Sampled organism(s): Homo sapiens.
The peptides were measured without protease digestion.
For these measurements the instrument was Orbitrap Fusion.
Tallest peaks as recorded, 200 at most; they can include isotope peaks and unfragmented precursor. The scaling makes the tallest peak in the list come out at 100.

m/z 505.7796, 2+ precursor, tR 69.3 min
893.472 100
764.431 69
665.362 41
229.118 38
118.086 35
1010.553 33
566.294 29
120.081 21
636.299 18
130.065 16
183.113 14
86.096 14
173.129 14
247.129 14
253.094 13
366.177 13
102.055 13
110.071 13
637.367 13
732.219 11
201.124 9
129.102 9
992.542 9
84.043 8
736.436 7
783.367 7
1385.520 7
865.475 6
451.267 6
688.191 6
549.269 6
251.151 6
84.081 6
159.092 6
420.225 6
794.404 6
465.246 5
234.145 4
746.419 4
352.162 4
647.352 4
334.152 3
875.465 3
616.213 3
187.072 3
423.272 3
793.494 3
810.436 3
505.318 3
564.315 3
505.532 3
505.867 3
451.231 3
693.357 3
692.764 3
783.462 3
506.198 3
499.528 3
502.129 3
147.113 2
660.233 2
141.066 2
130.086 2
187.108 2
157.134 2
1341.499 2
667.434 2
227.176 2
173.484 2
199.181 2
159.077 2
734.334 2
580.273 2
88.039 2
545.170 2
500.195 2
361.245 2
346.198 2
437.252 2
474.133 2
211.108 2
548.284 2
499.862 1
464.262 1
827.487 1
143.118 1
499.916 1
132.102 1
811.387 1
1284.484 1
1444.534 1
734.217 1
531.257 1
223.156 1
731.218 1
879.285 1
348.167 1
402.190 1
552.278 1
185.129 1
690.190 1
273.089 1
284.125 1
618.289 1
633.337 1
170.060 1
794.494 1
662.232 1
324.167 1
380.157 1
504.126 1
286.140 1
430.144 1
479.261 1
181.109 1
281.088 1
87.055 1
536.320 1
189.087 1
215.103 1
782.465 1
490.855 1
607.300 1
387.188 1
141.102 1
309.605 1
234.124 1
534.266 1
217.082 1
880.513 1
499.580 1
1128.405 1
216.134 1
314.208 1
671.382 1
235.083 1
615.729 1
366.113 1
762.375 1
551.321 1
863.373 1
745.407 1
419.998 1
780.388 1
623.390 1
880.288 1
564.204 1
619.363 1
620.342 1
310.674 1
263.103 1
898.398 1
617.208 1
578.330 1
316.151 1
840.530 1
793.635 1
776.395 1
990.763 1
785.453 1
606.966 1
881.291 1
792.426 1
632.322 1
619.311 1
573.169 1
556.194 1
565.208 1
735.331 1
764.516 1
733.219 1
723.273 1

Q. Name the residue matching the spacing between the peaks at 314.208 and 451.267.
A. Observed 137.059, residue mass 137.059, matched to histidine (H).

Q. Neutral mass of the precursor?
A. In daltons, 1009.545, from (m/z − 1.00728) × 2.

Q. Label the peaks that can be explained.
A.
118.086: y1
247.129: y2
346.198: y3
810.436: y7
201.124: b2
314.208: b3
451.267: b4
566.294: b5
665.362: b6
764.431: b7
893.472: b8
229.118: y2-H2O
792.426: y7-H2O
183.113: b2-H2O
548.284: b5-H2O
647.352: b6-H2O
746.419: b7-H2O
875.465: b8-H2O
173.129: a2
423.272: a4
637.367: a6
736.436: a7
865.475: a8
1010.553: p
187.108: int DV-CO
199.181: int IL-CO
215.103: int DV
223.156: int LH-CO
227.176: int IL
251.151: int LH
253.094: int HD
352.162: int HDV
366.177: int LHD
451.231: int HDVV
465.246: int LHDV
479.261: int ILHD
84.043: Imm-E-H2O
86.096: Imm-L/I
88.039: Imm-D
102.055: Imm-E
110.071: Imm-H

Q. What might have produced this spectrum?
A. SILHDVVEV - 99%

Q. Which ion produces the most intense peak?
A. m/z 893.472 is assigned as b8, that is, the first 8 residues (SILHDVVE), charge 1+.